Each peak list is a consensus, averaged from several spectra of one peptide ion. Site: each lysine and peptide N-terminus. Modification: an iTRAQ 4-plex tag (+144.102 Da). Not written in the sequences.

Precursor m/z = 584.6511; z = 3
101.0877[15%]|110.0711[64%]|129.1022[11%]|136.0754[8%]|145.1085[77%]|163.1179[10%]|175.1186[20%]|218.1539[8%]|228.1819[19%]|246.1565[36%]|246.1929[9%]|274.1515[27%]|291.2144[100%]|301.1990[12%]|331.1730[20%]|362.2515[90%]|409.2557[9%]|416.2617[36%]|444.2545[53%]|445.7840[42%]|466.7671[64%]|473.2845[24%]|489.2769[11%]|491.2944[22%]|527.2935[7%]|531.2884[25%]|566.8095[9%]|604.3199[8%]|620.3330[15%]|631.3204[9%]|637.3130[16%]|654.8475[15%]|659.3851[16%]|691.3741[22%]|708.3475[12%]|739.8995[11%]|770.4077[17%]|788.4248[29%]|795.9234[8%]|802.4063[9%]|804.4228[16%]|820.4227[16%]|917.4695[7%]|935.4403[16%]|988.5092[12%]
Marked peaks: y1 (291.2144) | y2 (362.2515) | y3 (491.2944) | y4 (620.3330) | y5 (691.3741) | y6 (820.4227) | y7 (935.4403) | y8++ (604.3199) | y9++ (654.8475) | y11++ (739.8995) | b1 (274.1515) | b2 (331.1730) | b3 (444.2545) | b5++ (409.2557) | b6++ (466.7671) | b7++ (531.2884) | b8++ (566.8095) | y3-H2O (473.2845) | y6-H2O (802.4063) | b4-H2O (527.2935) | a3 (416.2617) | int TKD (489.2769) | intact tag (145.1085)
Rank 1: EGITKDEAEEAK
Est. probability: 99%
Modifications: only the fixed ones
Calculated mass: 1750.9314 Da
Explained intensity: 63%
Bonds covered: 11 of 11

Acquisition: Sample origin: Arabidopsis thaliana. Fragmentation | HCD.